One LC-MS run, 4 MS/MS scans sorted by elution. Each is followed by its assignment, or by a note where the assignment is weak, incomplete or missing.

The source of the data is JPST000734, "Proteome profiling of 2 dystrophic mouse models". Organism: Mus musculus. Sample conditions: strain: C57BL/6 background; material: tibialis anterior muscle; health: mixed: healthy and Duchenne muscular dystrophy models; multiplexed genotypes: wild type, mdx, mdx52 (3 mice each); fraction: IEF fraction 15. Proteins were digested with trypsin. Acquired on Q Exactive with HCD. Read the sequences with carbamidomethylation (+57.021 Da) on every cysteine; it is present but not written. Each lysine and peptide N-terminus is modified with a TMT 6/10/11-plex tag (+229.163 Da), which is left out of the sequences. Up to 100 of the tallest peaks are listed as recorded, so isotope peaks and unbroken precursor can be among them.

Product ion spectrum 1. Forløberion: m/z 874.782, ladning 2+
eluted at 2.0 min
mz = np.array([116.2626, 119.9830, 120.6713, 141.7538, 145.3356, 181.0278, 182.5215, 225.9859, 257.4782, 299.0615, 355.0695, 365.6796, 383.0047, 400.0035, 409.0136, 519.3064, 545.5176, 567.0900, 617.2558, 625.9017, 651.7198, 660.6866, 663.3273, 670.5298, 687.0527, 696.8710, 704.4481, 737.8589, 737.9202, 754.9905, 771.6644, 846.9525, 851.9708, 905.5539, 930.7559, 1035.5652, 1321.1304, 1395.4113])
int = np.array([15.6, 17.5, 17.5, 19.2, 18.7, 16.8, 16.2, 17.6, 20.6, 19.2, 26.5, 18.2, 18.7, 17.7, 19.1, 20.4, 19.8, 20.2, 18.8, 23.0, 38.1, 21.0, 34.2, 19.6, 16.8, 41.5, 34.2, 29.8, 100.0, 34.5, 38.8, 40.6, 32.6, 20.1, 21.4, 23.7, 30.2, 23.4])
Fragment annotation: none
Potential peptides: no peptide assigned
Precursor neutral mass: 1747.549 Da

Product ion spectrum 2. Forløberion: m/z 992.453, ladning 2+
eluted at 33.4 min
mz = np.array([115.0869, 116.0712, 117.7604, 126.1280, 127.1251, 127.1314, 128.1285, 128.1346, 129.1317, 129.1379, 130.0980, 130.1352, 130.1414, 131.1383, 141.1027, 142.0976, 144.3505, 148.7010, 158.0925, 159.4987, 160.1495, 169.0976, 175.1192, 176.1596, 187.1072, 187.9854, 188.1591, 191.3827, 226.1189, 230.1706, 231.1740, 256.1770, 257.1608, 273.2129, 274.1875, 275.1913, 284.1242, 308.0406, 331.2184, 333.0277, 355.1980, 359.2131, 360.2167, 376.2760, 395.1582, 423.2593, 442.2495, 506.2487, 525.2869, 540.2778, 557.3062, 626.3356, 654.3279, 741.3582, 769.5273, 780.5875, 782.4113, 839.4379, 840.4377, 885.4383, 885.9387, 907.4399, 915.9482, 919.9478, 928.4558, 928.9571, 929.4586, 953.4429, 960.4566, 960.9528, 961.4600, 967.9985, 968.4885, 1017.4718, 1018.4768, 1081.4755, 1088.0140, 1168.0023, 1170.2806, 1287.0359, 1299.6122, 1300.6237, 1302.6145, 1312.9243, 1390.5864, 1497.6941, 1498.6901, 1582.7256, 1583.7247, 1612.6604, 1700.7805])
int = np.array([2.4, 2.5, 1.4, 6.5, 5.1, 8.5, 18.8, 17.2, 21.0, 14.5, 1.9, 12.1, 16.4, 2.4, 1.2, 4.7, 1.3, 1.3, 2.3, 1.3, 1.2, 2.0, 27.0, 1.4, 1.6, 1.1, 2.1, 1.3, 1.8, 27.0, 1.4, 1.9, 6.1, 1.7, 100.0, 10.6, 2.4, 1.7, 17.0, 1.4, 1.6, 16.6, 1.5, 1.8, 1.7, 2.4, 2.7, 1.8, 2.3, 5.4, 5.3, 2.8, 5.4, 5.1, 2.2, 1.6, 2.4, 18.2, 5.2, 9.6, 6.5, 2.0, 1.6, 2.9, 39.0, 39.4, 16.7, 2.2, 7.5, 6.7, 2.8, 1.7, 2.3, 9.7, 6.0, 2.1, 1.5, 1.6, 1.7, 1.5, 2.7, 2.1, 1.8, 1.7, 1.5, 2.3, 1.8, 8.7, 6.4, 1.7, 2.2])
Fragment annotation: y1+ (175.1192) | y2+ (274.1875) | y5+ (557.3062) | y7+ (782.4113) | y8+ (839.4379) | y9+ (968.4885) | b1+ (359.2131) | b2+ (506.2487) | y1-NH3+ (158.0925) | y2-H2O+ (256.1770) | y2-NH3+ (257.1608) | y5-NH3+ (540.2778) | b2-CH4SO+ (442.2495) | b7-CH4SO+ (1081.4755) | a1+ (331.2184) | precursor-CH4SO++ (960.4566) | internal-PA-CO (141.1027) | internal-PA (169.0976) | internal-PQ (226.1189) | internal-EGP (284.1242) | intact tag (230.1706) | reporter ion (126.1280) | reporter ion (127.1251) | reporter ion (127.1314) | reporter ion (128.1285) | reporter ion (128.1346) | reporter ion (129.1317) | reporter ion (129.1379) | reporter ion (130.1352) | reporter ion (130.1414) | reporter ion (131.1383) | intact tag isotope (231.1740) | y2+ isotope (275.1913) | b1+ isotope (360.2167) | y8+ isotope (840.4377) | precursor-CH4SO++ isotope (960.9528) | precursor-CH4SO++ 2nd isotope (961.4600)
Potential peptides: {"EM[Oxidation]M[Oxidation]ESFEGPQPADVR": "confident, 99%"}
Share of listed intensity explained: 63%; Organism: Mus musculus; Precursor neutral mass: 1982.891 Da; Order taken from the database: M3-F6, P9-Q10, P11-D13

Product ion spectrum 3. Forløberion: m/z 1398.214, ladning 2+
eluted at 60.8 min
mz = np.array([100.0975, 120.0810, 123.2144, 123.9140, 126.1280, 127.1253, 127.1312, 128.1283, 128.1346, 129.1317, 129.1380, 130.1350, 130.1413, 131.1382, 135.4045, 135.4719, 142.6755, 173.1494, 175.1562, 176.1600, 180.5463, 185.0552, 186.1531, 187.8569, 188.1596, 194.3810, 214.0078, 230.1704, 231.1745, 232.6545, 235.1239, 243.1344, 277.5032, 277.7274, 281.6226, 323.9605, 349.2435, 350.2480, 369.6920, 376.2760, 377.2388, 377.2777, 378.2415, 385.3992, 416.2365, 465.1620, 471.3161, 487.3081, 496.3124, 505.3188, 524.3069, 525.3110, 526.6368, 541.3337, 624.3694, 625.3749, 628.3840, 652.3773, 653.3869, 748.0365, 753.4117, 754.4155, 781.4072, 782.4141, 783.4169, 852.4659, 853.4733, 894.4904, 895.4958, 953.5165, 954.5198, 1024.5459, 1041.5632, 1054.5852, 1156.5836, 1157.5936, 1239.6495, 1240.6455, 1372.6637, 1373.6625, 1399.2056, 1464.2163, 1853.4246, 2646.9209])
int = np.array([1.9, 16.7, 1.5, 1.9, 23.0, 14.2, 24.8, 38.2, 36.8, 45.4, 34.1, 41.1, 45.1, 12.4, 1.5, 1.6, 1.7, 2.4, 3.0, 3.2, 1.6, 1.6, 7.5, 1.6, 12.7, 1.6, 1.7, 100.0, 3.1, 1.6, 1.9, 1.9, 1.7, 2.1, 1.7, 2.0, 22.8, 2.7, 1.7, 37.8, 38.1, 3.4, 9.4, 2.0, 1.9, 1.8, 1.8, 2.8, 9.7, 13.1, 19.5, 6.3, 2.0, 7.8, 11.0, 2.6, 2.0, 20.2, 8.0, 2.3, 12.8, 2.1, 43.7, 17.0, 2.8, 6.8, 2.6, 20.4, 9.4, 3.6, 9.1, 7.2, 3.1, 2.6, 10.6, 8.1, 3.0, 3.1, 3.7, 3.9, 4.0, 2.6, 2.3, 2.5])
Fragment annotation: y1+ (376.2760) | y2+ (505.3188) | y5+ (852.4659) | y6+ (953.5165) | y7+ (1024.5459) | y9+ (1239.6495) | b1+ (377.2388) | b2+ (524.3069) | b4+ (781.4072) | b5+ (894.4904) | b6+ (1041.5632) | b7+ (1156.5836) | b9+ (1372.6637) | y2-H2O+ (487.3081) | a1+ (349.2435) | a2+ (496.3124) | a3+ (624.3694) | a4+ (753.4117) | internal-EL (243.1344) | Imm-F (120.0810) | intact tag (230.1704) | reporter ion (126.1280) | reporter ion (127.1253) | reporter ion (127.1312) | reporter ion (128.1283) | reporter ion (128.1346) | reporter ion (129.1317) | reporter ion (129.1380) | reporter ion (130.1350) | reporter ion (130.1413) | reporter ion (131.1382) | intact tag isotope (231.1745) | a1+ isotope (350.2480) | y1+ isotope (377.2777) | b1+ isotope (378.2415) | b2+ isotope (525.3110) | a3+ isotope (625.3749) | a4+ isotope (754.4155) | b4+ isotope (782.4141) | b4+ 2nd isotope (783.4169) | y5+ isotope (853.4733) | b5+ isotope (895.4958) | b7+ isotope (1157.5936) | y9+ isotope (1240.6455) | b9+ isotope (1373.6625)
Potential peptides: {"FFQELFDSELASQATAEFEK": "confident, 99%"}
Share of listed intensity explained: 85%; Organism: Mus musculus; Precursor neutral mass: 2794.413 Da; Order taken from the database: Q3-E4, S8-E9, L10-A11, S12-Q13, A16-F18

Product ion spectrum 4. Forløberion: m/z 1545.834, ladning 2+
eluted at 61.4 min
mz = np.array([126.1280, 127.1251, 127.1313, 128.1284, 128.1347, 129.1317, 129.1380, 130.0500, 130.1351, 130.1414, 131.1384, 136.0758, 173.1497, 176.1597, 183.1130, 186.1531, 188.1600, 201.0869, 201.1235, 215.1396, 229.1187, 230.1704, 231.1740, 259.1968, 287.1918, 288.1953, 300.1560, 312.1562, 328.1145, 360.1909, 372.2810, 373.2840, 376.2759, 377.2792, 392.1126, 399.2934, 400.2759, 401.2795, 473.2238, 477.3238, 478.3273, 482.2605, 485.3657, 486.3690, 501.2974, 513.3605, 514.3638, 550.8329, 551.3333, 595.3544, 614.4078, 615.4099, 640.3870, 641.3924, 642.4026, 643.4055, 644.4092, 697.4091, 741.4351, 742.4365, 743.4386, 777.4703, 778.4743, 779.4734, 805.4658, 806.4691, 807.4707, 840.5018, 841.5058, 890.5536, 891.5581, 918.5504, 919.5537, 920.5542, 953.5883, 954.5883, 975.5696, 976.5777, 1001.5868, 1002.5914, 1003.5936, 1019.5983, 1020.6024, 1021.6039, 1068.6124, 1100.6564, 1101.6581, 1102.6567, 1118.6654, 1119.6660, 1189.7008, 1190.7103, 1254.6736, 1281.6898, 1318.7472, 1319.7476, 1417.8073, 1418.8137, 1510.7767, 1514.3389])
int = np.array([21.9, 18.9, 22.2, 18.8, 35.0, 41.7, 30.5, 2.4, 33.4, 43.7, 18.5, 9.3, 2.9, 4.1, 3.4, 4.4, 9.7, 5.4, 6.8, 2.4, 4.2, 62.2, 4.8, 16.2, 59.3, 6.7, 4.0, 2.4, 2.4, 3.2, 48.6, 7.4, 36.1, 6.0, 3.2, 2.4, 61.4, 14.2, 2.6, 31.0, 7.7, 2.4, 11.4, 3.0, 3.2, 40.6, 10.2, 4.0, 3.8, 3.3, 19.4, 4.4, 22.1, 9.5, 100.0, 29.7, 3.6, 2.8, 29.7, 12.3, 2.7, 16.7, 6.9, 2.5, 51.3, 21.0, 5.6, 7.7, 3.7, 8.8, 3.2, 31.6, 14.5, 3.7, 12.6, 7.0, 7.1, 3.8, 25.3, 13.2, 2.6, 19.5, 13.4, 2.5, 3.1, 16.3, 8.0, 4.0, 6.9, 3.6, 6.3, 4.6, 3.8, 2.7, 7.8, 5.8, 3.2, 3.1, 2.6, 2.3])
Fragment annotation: y1+ (376.2759) | y2+ (477.3238) | y3+ (640.3870) | y4+ (741.4351) | y5+ (840.5018) | y6+ (953.5883) | y7+ (1068.6124) | b1+ (287.1918) | b2+ (400.2759) | b3+ (513.3605) | b4+ (642.4026) | b5+ (805.4658) | b6+ (918.5504) | b7+ (1019.5983) | b8+ (1118.6654) | b9+ (1189.7008) | b10+ (1318.7472) | b11+ (1417.8073) | y11-CH4SO+ (1510.7767) | b7-H2O+ (1001.5868) | b8-H2O+ (1100.6564) | a1+ (259.1968) | a2+ (372.2810) | a3+ (485.3657) | a4+ (614.4078) | a5+ (777.4703) | a6+ (890.5536) | internal-TV-H2O (183.1130) | internal-AE (201.0869) | internal-TV (201.1235) | internal-LT (215.1396) | internal-EV (229.1187) | internal-VAE (300.1560) | internal-M[Oxidation]ED (392.1126) | Imm-Y (136.0758) | intact tag (230.1704) | reporter ion (126.1280) | reporter ion (127.1251) | reporter ion (127.1313) | reporter ion (128.1284) | reporter ion (128.1347) | reporter ion (129.1317) | reporter ion (129.1380) | reporter ion (130.1351) | reporter ion (130.1414) | reporter ion (131.1384) | intact tag isotope (231.1740) | b1+ isotope (288.1953) | a2+ isotope (373.2840) | y1+ isotope (377.2792) | b2+ isotope (401.2795) | y2+ isotope (478.3273) | a3+ isotope (486.3690) | b3+ isotope (514.3638) | a4+ isotope (615.4099) | y3+ isotope (641.3924) | b4+ isotope (643.4055) | b4+ 2nd isotope (644.4092) | y4+ isotope (742.4365) | y4+ 2nd isotope (743.4386) | a5+ isotope (778.4743) | a5+ 2nd isotope (779.4734) | b5+ isotope (806.4691) | b5+ 2nd isotope (807.4707) | y5+ isotope (841.5058) | a6+ isotope (891.5581) | b6+ isotope (919.5537) | b6+ 2nd isotope (920.5542) | y6+ isotope (954.5883) | b7-H2O+ isotope (1002.5914) | b7-H2O+ 2nd isotope (1003.5936) | b7+ isotope (1020.6024) | b7+ 2nd isotope (1021.6039) | b8-H2O+ isotope (1101.6581) | b8-H2O+ 2nd isotope (1102.6567) | b8+ isotope (1119.6660) | b9+ isotope (1190.7103) | b10+ isotope (1319.7476) | b11+ isotope (1418.8137)
Potential peptides: {"GILEYLTVAEVVETM[Oxidation]EDLVTYTK": "confident, 99%"}
Share of listed intensity explained: 95%; Organism: Mus musculus; Precursor neutral mass: 3089.653 Da; Order taken from the database: V12-E16